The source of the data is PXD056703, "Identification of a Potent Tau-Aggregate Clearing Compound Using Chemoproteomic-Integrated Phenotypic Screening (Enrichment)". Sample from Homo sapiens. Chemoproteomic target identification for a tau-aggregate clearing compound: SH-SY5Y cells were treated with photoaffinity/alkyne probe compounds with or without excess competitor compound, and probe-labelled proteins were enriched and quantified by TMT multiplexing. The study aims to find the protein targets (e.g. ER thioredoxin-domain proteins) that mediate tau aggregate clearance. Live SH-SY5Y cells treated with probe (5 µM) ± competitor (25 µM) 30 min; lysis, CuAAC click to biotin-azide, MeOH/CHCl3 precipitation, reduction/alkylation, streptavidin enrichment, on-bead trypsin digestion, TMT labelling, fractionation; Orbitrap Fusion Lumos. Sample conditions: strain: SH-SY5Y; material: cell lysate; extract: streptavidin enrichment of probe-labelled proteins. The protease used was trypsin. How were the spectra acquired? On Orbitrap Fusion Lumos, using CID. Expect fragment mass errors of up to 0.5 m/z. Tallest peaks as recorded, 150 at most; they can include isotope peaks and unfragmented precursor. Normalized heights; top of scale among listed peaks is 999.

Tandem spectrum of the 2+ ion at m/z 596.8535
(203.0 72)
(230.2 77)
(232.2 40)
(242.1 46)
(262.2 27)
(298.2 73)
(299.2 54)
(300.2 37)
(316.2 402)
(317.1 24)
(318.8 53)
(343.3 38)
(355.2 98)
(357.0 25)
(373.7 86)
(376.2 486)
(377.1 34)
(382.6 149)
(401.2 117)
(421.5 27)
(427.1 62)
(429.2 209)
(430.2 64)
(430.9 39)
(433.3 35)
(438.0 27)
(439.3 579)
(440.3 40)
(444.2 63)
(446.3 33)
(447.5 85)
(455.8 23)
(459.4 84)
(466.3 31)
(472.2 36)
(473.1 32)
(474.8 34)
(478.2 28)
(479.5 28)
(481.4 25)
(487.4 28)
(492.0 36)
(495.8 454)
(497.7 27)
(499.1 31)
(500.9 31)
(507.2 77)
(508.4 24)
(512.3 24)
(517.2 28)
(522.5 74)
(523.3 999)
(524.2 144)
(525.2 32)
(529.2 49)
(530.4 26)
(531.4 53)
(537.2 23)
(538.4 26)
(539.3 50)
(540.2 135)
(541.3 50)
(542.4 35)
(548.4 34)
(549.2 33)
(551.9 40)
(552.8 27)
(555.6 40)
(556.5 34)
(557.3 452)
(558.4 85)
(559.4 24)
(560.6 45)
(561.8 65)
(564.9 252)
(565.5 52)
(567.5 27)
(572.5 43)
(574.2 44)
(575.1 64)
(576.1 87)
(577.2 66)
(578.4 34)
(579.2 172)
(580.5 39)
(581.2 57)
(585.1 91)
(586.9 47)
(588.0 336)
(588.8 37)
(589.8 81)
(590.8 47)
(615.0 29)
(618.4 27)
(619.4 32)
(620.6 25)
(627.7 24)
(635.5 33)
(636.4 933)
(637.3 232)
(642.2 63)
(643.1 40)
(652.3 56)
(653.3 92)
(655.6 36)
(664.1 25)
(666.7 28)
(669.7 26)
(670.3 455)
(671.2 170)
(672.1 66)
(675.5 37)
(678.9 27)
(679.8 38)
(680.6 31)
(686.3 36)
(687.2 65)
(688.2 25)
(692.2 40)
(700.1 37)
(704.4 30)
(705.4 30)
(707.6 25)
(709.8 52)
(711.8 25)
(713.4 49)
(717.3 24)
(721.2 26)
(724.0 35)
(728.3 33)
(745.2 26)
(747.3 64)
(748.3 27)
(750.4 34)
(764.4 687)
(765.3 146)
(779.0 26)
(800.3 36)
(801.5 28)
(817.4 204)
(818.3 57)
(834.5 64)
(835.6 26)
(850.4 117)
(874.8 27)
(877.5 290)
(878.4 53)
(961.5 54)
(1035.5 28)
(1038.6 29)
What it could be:
  MAILQIM(ox)K(tmt) (prob. 99%)
Modified residues: oxidation on M7 and a TMT 6/10/11-plex tag on K8; Precursor mass error: +0.2 ppm; Taxon: Homo sapiens; Residues whose order the peaks leave open: M1-A2
Identified fragments: 376.2 (y_1+), 523.3 (y_2+), 636.4 (y_3+), 764.4 (y_4+), 382.6 (y_4++), 877.5 (y_5+), 439.3 (y_5++), 495.8 (y_6++), 203.0 (b_2+), 316.2 (b_3+), 429.2 (b_4+), 557.3 (b_5+), 670.3 (b_6+), 817.4 (b_7+), 539.3 (b_5-H2O+), 540.2 (b_5-NH3+), 652.3 (b_6-H2O+), 653.3 (b_6-NH3+), 588.0 (precursor-H2O++), 377.1 (y_1+ 13C), 430.2 (b_4+ 13C), 524.2 (y_2+ 13C), 541.3 (b_5-NH3+ 13C), 558.4 (b_5+ 13C), 637.3 (y_3+ 13C), 671.2 (b_6+ 13C), 765.3 (y_4+ 13C), 818.3 (b_7+ 13C), 878.4 (y_5+ 13C)